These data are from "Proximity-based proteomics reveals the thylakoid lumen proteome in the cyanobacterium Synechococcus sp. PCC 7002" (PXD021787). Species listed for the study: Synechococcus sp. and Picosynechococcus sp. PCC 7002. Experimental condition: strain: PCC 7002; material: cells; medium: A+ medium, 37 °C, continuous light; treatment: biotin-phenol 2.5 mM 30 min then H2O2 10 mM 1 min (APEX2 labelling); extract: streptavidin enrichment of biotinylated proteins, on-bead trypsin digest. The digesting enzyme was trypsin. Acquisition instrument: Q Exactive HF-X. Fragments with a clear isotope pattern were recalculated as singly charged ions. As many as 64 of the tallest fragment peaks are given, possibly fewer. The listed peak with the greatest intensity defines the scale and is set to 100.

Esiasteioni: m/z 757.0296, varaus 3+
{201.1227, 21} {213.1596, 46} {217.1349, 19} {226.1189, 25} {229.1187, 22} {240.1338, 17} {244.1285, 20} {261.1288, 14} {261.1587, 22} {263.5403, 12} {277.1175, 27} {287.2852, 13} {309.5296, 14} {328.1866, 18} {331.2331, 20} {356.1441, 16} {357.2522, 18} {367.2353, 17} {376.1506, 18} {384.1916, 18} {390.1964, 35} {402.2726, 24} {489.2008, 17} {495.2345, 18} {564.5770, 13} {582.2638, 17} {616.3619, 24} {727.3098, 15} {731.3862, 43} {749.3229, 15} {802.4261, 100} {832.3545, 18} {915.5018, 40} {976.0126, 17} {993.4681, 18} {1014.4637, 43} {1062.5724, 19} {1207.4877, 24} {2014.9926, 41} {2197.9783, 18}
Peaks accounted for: y3 +LAK = 331.2331, y4 +A = 402.2726, y6 +VD = 616.3619, y7 +D = 731.3862, y8 +A = 802.4261, y9 +L = 915.5018, y10 +F = 1062.5724, b5 = 495.2345, b6 +S = 582.2638, b8 +YS = 832.3545, b11 +M[Oxidation]LD = 1207.4877, y2-NH3 = 201.1227, b7-H2O = 727.3098, internal LD = 229.1187, internal FL = 261.1587, internal M[Oxidation]LD = 376.1506
Candidates, best first: {"SAHAQSYSM[Oxidation]LDFLADVDALAK": 0.99}
Formula: C99H153N25O34S; Intensity explained: 47%; Observed mass: 2268.067 Da; Residues the ladder does not order: S1-Q5, Y7-S8, M9-D11, V16-D17, L19-K21